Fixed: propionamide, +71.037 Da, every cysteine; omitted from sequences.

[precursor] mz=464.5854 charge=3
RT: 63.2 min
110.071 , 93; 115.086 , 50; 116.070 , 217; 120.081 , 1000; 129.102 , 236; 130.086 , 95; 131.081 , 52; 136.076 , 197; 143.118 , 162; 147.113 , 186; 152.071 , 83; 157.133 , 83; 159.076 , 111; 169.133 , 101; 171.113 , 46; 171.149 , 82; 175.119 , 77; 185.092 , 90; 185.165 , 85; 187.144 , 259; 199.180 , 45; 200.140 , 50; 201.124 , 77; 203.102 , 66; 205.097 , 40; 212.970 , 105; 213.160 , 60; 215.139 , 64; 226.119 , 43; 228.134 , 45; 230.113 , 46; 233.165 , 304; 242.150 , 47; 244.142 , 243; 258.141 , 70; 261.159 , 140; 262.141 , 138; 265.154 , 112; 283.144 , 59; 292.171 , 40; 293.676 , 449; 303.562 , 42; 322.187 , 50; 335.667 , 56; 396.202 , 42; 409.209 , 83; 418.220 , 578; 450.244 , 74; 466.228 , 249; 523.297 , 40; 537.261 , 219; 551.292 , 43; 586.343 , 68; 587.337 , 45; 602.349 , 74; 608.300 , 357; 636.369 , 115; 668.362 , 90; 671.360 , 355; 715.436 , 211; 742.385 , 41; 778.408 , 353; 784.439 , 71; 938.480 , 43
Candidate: FRNPVGIAAGFDK
Certainty: 99%
Elemental formula: C64H98N18O17 | Theoretical neutral mass: 1390.7357 Da | Error: -1.0 ppm | Share of listed intensity explained: 48% | Cleavages seen: 10 of 12 | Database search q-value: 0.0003 | From protein: Dihydroorotate dehydrogenase (quinone), mitochondrial (DHODH, Q5E9W3) | Measured neutral mass: 1390.734 Da
Peaks accounted for: y1 147.113 | y2 262.141 | y3 409.209 | y4 466.228 | y5 537.261 | y6 608.300 | y8 778.408 | b3 418.220 | b4++ 258.141 | b6 671.360 | b7 784.439 | y1-H2O 129.102 | y1-NH3 130.086 | int(GI-CO) 143.118 | int(GI) 171.113 | int(GF) 205.097 | int(GIA) 242.150 | imm(F) 120.081

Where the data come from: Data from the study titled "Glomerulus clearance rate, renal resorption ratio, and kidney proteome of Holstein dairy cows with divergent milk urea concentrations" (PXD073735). Sampled organism(s): Bos taurus. Experimental condition: strain: German Holstein; material: kidney cortex and medulla; medium: total mixed ration, 15% crude protein. Cleaved with trypsin. MS/MS acquired on Q Exactive HF.